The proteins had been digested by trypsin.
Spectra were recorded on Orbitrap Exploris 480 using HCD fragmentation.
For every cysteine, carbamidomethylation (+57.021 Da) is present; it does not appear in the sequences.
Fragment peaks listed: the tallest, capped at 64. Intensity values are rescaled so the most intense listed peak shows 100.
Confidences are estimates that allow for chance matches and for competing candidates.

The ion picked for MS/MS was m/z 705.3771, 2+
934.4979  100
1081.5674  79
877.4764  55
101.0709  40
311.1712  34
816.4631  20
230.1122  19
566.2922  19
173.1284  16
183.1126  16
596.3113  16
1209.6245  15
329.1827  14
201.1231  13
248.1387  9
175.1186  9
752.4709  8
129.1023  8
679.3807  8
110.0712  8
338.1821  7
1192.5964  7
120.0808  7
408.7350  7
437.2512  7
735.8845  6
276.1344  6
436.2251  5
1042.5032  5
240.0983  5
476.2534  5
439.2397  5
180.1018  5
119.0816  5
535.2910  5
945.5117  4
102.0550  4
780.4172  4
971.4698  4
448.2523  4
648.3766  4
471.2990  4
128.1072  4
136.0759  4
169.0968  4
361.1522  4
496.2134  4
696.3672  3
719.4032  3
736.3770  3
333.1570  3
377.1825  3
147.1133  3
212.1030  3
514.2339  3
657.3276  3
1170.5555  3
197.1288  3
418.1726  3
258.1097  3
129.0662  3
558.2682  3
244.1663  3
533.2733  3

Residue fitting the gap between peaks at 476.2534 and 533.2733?
The peaks are 57.0199 apart, matching glycine (G) with residue mass 57.0215.

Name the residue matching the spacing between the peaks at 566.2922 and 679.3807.
Spacing 113.0885 -> leucine or isoleucine (L/I), residue mass 113.0841.

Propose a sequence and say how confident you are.
VTQFGPTIEVYR, probability 99%

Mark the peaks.
m/z 101.0709: imm. Q
m/z 102.0550: imm. E
m/z 120.0808: imm. F
m/z 136.0759: imm. Y
m/z 173.1284: a2+
m/z 175.1186: y1+
m/z 183.1126: b2-H2O+
m/z 201.1231: b2+
m/z 212.1030: int(TQ-H2O)
m/z 230.1122: int(TQ)
m/z 248.1387: int(QF-CO)
m/z 276.1344: int(QF)
m/z 311.1712: b3-H2O+
m/z 329.1827: b3+
m/z 333.1570: int(QFG)
m/z 338.1821: y2+
m/z 377.1825: int(TQF)
m/z 437.2512: y3+
m/z 439.2397: y7++
m/z 448.2523: a4+
m/z 476.2534: b4+
m/z 533.2733: b5+
m/z 566.2922: y4+
m/z 596.3113: y10-H2O++
m/z 679.3807: y5+
m/z 696.3672: precursor-H2O++
m/z 780.4172: y6+
m/z 877.4764: y7+
m/z 934.4979: y8+
m/z 1081.5674: y9+
m/z 1192.5964: y10-NH3+
m/z 1209.6245: y10+
Probably mixed in: DKAGWVENAAQEPALVAAM[+15.9949]K (3+, m/z 705.69): y1+ 147.1133, y4+ 436.2251, y5+ 535.2910, b5+ 558.2682, y6+ 648.3766, y8+ 816.4631, y9+ 945.5117, b11+ 1170.5555